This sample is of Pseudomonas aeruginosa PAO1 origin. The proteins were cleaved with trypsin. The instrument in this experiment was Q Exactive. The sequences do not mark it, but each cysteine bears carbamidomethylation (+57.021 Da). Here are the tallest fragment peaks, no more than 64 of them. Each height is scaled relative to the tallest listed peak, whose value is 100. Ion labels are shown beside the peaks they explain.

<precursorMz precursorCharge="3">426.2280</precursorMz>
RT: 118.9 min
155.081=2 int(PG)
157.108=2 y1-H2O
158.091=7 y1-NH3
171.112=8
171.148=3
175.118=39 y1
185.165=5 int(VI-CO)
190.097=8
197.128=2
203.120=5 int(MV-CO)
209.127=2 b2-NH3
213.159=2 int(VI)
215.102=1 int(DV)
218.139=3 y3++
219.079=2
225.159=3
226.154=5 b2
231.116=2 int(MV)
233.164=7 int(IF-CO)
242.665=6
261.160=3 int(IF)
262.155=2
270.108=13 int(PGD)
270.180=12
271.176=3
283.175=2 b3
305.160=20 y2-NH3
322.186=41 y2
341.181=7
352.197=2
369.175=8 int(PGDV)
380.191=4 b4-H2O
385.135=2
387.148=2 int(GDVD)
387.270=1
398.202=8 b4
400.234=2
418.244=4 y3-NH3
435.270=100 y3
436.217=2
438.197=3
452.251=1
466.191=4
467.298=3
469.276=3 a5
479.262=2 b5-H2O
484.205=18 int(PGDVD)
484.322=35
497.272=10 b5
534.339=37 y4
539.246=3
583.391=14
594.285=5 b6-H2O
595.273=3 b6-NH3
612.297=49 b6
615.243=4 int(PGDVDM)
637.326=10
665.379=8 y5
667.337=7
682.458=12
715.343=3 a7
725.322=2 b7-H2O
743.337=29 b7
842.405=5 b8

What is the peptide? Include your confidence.
KPGDVDMVIFR (99%)
Probably co-isolated: GLVVPVLR (2+), giving 171.112 b2 | 270.180 b3 | 387.270 y3 | 484.322 y4 | 583.391 y5 | 682.458 y6